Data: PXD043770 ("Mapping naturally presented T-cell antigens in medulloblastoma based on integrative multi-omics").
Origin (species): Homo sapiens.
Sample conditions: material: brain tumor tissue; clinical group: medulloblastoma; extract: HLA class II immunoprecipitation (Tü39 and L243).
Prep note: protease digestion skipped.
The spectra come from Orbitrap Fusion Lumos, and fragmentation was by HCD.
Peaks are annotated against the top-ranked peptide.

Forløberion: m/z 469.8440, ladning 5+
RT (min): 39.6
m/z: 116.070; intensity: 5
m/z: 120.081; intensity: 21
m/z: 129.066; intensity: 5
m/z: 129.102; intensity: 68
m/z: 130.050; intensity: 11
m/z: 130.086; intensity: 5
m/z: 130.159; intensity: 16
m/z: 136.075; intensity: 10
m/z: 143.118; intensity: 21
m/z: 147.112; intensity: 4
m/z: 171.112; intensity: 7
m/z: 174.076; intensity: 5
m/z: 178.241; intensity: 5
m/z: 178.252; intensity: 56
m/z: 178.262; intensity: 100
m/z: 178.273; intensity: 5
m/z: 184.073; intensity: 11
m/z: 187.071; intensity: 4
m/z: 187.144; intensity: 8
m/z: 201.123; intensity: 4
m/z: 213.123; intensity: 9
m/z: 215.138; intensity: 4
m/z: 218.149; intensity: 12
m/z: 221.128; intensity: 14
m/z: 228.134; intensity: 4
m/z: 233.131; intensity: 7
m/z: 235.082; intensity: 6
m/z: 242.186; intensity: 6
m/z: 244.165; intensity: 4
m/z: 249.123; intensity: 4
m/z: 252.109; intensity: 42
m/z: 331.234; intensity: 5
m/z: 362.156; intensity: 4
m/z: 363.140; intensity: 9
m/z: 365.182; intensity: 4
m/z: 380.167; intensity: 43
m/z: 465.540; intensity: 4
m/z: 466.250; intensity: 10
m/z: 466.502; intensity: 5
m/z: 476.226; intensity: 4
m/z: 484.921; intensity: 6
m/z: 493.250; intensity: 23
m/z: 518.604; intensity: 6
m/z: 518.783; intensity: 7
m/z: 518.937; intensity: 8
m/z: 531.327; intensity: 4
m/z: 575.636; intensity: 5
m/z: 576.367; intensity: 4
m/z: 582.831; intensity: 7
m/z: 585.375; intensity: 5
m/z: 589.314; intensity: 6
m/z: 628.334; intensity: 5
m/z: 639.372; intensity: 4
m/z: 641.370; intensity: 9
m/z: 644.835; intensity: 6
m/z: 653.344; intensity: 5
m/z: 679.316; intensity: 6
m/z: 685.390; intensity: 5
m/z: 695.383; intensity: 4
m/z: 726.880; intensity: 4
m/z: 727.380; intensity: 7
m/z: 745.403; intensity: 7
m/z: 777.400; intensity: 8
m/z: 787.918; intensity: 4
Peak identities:
| m/z | ion |
|---|---|
| 218.149 | y2 +KA |
| 331.234 | y3 +L |
| 589.314 | y5 +EE |
| 653.344 | y11++ |
| 726.880 | y12++ +F |
| 484.921 | y12+++ |
| 777.400 | y13++ +T |
| 518.604 | y13+++ |
| 252.109 | b2 +NH |
| 380.167 | b3 +Q |
| 493.250 | b4 +L |
| 679.316 | b6 +EG |
| 201.123 | y2-NH3 |
| 644.835 | y11-NH3++ |
| 745.403 | y13-CH4SO++ |
| 235.082 | b2-NH3 |
| 362.156 | b3-H2O |
| 363.140 | b3-NH3 |
| 476.226 | b4-NH3 |
| 120.081 | F immonium |
| 518.937 | y13+++ isotope |
| 727.380 | y12++ isotope |
Suggested sequence: NHQLEGLTFQM[Oxidation]KKNAEELKA
Match confidence: 99%
Lower-ranked matches: none
Monoisotopic mass: 2344.1845 Da
Precursor mass error: -0.4 ppm
Matched intensity: 33%
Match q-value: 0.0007
Order not shown by the fragments: N1-H2, E5-G6, Q10-A15, K19-A20